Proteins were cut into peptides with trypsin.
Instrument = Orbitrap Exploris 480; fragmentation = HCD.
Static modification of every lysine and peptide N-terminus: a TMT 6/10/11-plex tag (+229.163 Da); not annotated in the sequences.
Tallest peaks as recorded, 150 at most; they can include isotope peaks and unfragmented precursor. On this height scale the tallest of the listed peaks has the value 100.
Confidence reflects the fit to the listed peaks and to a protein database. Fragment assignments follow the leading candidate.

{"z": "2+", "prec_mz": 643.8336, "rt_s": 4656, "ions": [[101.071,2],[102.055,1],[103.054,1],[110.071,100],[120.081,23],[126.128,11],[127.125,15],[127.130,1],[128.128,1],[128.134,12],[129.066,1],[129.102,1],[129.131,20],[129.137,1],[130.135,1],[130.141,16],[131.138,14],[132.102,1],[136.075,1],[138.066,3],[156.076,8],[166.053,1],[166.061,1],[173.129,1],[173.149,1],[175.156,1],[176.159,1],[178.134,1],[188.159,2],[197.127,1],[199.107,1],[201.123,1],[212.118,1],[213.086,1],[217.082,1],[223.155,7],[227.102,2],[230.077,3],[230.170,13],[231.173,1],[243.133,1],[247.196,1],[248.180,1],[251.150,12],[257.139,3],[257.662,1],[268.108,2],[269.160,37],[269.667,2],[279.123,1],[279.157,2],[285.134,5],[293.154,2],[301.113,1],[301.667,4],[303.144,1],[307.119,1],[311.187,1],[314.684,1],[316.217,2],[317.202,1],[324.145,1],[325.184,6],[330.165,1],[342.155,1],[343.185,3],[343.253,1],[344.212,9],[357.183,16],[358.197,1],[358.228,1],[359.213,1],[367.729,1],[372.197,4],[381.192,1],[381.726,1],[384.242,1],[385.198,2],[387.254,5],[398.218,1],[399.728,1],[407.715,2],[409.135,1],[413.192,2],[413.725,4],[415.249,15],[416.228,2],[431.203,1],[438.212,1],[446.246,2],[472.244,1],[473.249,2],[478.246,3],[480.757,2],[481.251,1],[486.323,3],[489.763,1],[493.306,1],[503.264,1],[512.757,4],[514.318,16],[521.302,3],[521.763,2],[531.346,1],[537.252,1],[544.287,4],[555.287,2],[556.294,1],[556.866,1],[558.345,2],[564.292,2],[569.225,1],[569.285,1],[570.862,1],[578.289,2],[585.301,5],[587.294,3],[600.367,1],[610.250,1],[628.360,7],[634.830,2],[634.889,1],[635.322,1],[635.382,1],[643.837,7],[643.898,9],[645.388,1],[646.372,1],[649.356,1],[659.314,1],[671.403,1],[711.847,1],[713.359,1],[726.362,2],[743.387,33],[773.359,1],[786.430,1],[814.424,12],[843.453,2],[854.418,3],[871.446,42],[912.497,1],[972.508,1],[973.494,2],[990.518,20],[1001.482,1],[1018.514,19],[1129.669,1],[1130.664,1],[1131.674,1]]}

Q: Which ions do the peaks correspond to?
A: 101.071 -> internal-AG-CO, 110.071 -> Imm-H, 120.081 -> Imm-F, 126.128 -> reporter, 127.125 -> reporter, 127.130 -> reporter, 128.128 -> reporter, 128.134 -> reporter, 129.066 -> internal-AG, 129.131 -> reporter, 129.137 -> reporter, 130.135 -> reporter, 130.141 -> reporter, 131.138 -> reporter, 132.102 -> y1, 230.077 -> internal-ND, 230.170 -> whole tag, 231.173 -> whole tag+i, 251.150 -> y2-H2O, 257.139 -> internal-FH-CO, 269.160 -> y2, 285.134 -> internal-FH, 301.113 -> internal-NDA, 316.217 -> a1, 342.155 -> internal-GFH, 344.212 -> b1, 387.254 -> a2, 398.218 -> y3-H2O, 413.192 -> internal-AGFH, 415.249 -> b2, 416.228 -> y3, 473.249 -> y4, 486.323 -> a3, 514.318 -> b3, 544.287 -> y5, 569.285 -> b9-H2O(2+), 578.289 -> b9(2+), 600.367 -> a4, 628.360 -> b4, 634.830 -> precursor-H2O(2+), 635.322 -> precursor-NH3(2+), 643.837 -> precursor(2+), 659.314 -> y6, 726.362 -> b5-NH3, 743.387 -> b5, 773.359 -> y7, 786.430 -> a6, 814.424 -> b6, 843.453 -> a7, 854.418 -> b7-NH3, 871.446 -> b7, 990.518 -> a8, 1001.482 -> b8-NH3, 1018.514 -> b8

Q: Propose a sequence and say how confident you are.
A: NAVNDAGFHL (confident)

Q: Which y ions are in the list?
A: y1, y2, y3, y4, y5, y6 and y7.

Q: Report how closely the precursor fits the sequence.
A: The deviation from the calculated m/z of 643.8382 is -7.1 ppm.

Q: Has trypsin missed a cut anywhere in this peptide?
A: No site was missed.